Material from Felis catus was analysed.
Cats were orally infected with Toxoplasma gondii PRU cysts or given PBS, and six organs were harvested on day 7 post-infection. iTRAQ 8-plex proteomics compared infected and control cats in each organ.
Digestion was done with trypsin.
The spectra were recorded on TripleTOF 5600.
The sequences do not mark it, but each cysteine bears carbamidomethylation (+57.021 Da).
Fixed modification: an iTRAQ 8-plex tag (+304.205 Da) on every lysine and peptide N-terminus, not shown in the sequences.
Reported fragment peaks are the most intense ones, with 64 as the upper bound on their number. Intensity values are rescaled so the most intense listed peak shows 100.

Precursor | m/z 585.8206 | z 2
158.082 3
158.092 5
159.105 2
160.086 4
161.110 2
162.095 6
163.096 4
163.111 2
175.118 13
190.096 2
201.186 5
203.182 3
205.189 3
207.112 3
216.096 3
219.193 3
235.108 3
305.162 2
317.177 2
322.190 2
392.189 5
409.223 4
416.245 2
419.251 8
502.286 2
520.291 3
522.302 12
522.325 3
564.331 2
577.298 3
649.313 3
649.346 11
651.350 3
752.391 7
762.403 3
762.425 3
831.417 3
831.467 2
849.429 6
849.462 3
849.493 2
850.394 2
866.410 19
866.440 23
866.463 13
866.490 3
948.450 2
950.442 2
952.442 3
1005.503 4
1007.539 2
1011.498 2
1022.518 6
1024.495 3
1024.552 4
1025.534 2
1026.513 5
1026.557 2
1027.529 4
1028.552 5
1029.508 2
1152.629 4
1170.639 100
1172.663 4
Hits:
#1 NTEISFR [99%]
Bonds covered: 6 of 6; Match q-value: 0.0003; From protein: Cytosolic fatty-acid binding proteins domain-containing protein (FABP4, A0ABI7W7X0); Protein's organism: Felis catus; Precursor neutral mass: 1169.627 Da; Order taken from the database: none
Explained peaks: 158.092 [y1-17], 175.118 [y1], 305.162 [y2-17], 317.177 [y5-18^2+], 322.190 [y2], 392.189 [y3-17], 409.223 [y3], 419.251 [b1], 502.286 [b2-18], 522.302 [y4], 649.346 [b3], 651.350 [y5], 752.391 [y6], 762.425 [b4], 831.467 [b5-18], 849.462 [b5], 1170.639 [p]